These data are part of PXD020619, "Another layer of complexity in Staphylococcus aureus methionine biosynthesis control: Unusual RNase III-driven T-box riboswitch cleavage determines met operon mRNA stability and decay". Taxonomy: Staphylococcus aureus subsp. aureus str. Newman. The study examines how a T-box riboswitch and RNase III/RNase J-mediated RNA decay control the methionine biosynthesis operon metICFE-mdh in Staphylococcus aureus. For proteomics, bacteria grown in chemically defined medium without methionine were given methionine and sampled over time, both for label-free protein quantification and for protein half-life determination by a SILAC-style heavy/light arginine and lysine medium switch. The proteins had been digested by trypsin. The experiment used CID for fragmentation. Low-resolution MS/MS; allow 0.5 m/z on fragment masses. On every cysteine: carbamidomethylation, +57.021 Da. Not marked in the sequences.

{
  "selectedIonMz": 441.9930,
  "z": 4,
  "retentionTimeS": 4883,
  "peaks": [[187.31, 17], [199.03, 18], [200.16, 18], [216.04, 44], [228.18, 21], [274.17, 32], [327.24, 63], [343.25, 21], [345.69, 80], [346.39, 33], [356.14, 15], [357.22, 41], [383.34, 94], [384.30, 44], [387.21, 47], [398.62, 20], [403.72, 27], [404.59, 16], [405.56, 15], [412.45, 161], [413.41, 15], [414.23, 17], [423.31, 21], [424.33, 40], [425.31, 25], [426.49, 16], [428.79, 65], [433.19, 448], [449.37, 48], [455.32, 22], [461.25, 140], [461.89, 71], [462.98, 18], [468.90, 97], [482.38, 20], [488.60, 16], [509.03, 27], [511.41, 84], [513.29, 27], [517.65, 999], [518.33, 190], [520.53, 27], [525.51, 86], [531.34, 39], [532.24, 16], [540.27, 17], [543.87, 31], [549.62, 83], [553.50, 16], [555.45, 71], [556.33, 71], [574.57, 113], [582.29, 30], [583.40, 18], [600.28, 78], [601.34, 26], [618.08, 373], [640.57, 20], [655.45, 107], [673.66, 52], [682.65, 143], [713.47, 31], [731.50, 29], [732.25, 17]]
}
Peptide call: TNSVESLLDDKFIRK
Chance of being right: 99%
Other candidates: none found
Formula: C77H129N21O26; Theoretical neutral mass: 1763.9418 Da; Cleavages seen: 6 of 14; Stretches of unproven order: T1-N2, S3-V4, D9-K15
Fragment annotation:
b2	216.04
y8(3+)	345.69
y9(3+)	383.34
y10(3+)	412.45
y7(2+)	461.25
y8(2+) or y13(3+)	517.65
b5	531.34
b5 M+1	532.24
y9(2+)	574.57
b6-H2O	600.28
y10(2+)	618.08
y11(2+)	682.65
b7	731.50